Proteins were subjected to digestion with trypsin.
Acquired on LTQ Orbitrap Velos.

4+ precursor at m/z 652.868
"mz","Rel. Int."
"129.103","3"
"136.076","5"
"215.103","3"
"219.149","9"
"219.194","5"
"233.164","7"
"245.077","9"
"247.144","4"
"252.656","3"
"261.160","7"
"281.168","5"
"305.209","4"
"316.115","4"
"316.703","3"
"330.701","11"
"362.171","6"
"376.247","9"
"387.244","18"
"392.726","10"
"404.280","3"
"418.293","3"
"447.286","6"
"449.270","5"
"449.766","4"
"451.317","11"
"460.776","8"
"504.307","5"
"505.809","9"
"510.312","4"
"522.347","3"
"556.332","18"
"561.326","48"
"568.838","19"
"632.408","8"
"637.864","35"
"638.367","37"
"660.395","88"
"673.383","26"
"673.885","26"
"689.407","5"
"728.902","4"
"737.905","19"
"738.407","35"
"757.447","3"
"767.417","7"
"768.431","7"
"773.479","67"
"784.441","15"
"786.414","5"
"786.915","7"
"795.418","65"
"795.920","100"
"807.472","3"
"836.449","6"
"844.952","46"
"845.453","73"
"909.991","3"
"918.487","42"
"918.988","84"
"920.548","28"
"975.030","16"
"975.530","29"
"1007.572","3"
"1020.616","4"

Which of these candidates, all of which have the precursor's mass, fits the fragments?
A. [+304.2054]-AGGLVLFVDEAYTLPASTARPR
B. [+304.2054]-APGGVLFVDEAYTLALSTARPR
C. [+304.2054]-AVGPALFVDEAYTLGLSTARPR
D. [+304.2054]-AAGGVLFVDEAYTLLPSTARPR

Answer: D
Counting the matched b and y ions gives 1 for A, 1 for B, 1 for C and 19 for D.

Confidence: very strong, 99%
Peak labels: immonium Y at 136.076, int. VD at 215.103, int. FV-CO at 219.149, int. LF-CO at 233.164, int. DE at 245.077, int. FV at 247.144, int. LF at 261.160, int. DEA at 316.115, int. FVD at 362.171, b1 at 376.247, y7++ at 392.726, b2 at 447.286, y8++ at 449.270, b3 at 504.307, y9++ at 505.809, y10++ at 556.332, b4 at 561.326, y11++ at 637.864, y11++ isotope at 638.367, b5 at 660.395, y12++ at 673.383, y12++ isotope at 673.885, y13-H2O++ at 728.902, y13++ at 737.905, y7-NH3 at 767.417, b6 at 773.479, y7 at 784.441, y14-H2O++ at 786.414, y14-H2O++ isotope at 786.915, y14++ at 795.418, y14++ isotope at 795.920, y15++ at 844.952, y15++ isotope at 845.453, y16++ at 918.487, y16++ isotope at 918.988, b7 at 920.548, y17++ at 975.030, y17++ isotope at 975.530